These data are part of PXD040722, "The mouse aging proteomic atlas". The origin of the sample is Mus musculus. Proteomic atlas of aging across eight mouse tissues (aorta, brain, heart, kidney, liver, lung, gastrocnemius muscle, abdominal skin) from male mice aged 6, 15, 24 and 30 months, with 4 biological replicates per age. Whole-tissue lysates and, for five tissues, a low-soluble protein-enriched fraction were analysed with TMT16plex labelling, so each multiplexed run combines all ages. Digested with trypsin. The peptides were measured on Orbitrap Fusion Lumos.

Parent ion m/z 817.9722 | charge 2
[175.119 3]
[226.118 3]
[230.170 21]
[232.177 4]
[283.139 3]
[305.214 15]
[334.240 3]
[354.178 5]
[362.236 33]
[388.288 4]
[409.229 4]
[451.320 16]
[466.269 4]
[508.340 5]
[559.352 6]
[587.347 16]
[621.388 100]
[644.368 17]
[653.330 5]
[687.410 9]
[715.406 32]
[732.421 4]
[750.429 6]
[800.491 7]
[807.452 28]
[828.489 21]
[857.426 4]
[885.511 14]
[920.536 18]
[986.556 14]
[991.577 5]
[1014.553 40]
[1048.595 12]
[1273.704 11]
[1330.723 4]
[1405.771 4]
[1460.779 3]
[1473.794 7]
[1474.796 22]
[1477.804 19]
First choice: (tmtpro)-GPQGALGEP(ox)GK(tmtpro)
Confidence in the match: fairly high
Other possibilities: none found
Calculated monoisotopic mass: 1633.9285 Da
Error: +0.8 ppm
Matched intensity: 81%
Cleavages seen: 9 of 10
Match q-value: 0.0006
Measured neutral mass: 1633.930 Da
Ions assigned:
451.320,y1
508.340,y2
621.388,y3
750.429,y4
807.452,y5
920.536,y6
991.577,y7
1048.595,y8
1273.704,y10
362.236,b1
587.347,b3
644.368,b4
715.406,b5
828.489,b6
885.511,b7
1014.553,b8
732.421,y4-H2O
334.240,a1
559.352,a3
687.410,a5
800.491,a6
986.556,a8
226.118,int(PQ)
283.139,int(PQG)
354.178,int(PQGA)
305.214,intact tag